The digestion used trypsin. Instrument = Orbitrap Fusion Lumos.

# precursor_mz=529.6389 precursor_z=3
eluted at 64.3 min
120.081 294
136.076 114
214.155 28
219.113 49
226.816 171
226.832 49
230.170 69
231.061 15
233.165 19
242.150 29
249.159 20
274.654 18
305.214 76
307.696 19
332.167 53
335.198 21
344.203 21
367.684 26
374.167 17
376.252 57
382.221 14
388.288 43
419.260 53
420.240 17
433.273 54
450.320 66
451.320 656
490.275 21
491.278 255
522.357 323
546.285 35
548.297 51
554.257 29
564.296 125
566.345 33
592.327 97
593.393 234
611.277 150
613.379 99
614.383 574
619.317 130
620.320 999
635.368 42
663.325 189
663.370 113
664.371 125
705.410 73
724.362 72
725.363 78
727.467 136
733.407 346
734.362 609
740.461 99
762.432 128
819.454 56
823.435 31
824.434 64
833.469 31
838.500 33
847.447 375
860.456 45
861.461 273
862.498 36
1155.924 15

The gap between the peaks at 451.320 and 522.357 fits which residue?
With a residue mass of 71.037, alanine (A) matches the gap of 71.037.

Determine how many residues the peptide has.
Length: 9 residues.

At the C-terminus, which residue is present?
K = lysine.

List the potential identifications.
1) (+304.21)-QDDALFAAK(+304.21) 0.99

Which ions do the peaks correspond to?
ion	m/z
y1	451.320
b4	734.362
b5	847.447
y2	522.357
Imm-F	120.081
y3	593.393
b3	663.325
y4	740.461
whole tag	305.214
a5	819.454
b1	433.273
b2	548.297
Probably mixed in: (+304.21)-DGSVVVLGYTDR, 3+, precursor 528.96. Ions: y4 554.257, b3 564.296, y5 611.277, y6 724.362, b5 762.432, y7 823.435